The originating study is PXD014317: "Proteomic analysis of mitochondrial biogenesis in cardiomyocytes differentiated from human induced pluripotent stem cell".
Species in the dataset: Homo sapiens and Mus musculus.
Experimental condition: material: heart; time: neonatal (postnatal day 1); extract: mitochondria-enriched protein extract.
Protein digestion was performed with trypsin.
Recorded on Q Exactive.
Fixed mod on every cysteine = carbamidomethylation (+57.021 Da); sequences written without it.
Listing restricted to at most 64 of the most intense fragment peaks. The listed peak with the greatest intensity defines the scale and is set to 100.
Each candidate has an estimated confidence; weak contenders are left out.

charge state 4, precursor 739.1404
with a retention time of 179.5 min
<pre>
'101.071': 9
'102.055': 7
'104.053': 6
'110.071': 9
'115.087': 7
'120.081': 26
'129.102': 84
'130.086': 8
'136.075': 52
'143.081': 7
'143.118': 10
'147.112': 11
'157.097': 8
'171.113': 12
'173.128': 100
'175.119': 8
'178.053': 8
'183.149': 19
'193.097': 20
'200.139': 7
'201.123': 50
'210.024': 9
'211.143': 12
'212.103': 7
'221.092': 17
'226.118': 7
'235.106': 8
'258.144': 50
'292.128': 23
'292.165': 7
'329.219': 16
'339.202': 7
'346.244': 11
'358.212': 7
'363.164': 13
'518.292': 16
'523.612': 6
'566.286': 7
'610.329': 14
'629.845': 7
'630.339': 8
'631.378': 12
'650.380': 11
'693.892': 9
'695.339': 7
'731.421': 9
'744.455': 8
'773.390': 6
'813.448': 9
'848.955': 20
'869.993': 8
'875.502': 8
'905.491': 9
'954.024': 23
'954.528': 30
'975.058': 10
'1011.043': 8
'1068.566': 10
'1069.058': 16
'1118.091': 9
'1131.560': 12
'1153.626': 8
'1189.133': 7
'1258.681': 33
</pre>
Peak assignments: 147.11: y1 +K, 346.24: y3 +AK, 518.29: y5 +GD, 631.38: y6 +L, 744.46: y7 +L, 875.50: y8 +M, 1258.68: y12, 629.85: y12^2, 693.89: y13^2 +K, 848.96: y15^2 +FY, 905.49: y16^2 +I, 954.02: y17^2 +P, 1011.04: y18^2 +N, 1068.57: y19^2 +D, 1118.09: y20^2 +V, 1189.13: y22^2 +AA, 201.12: b2 +SL, 258.14: b3 +G, 129.10: y1-H2O, 130.09: y1-NH3, 329.22: y3-NH3, 339.20: b4-H2O, 173.13: a2, 115.09: int(AA-CO), 143.08: int(AA), 143.12: int(LG-CO), 157.10: int(GV), 171.11: int(LG), 183.15: int(PI-CO), 193.10: int(GY-CO), 200.14: int(AK), 211.14: int(PI), 212.10: int(NP), 221.09: int(GY), 235.11: int(YA), 292.13: int(GYA), 292.17: int(YK), 358.21: int(PIF), 363.16: int(GYAA), 104.05: Imm-M, 120.08: Imm-F, 136.08: Imm-Y, 954.53: y17^2 isotope, 1069.06: y19^2 isotope
Possible identities: {"SLGVGYAAVDNPIFYKPNTAMLLGDAKK": 0.99}
Modified residues: none
Molecular formula: C135H213N33O39S
Calculated monoisotopic mass: 2952.5419 Da
Error: -3.2 ppm
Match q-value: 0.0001
Measured neutral mass: 2952.532 Da